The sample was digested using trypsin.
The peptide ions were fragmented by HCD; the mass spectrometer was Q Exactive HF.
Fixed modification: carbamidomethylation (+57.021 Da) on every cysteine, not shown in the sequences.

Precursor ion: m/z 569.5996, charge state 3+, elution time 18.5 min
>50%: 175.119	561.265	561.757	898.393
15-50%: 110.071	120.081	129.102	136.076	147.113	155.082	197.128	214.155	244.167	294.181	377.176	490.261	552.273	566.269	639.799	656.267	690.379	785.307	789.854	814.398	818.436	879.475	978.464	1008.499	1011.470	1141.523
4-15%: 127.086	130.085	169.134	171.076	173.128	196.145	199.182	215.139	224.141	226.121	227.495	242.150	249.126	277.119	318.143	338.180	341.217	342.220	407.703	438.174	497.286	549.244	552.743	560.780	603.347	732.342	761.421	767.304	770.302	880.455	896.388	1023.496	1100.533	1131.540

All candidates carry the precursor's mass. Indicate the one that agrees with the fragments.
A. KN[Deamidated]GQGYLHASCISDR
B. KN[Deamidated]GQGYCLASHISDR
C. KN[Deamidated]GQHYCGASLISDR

C
Count the b and y ions that match: 6 for A, 6 for B and 13 for C.

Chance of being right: 0.98
Labelled peaks: 110.071 (immonium H), 136.076 (immonium Y), 175.119 (y1), 226.121 (b2-H2O), 377.176 (y3), 438.174 (internal N[Deamidated]GQH), 490.261 (y4), 549.244 (b5-NH3), 566.269 (b5), 603.347 (y5), 639.799 (y11²⁺), 690.379 (y6), 732.342 (y13²⁺), 761.421 (y7), 789.854 (y14²⁺), 818.436 (y8), 978.464 (y9), 1141.523 (y10)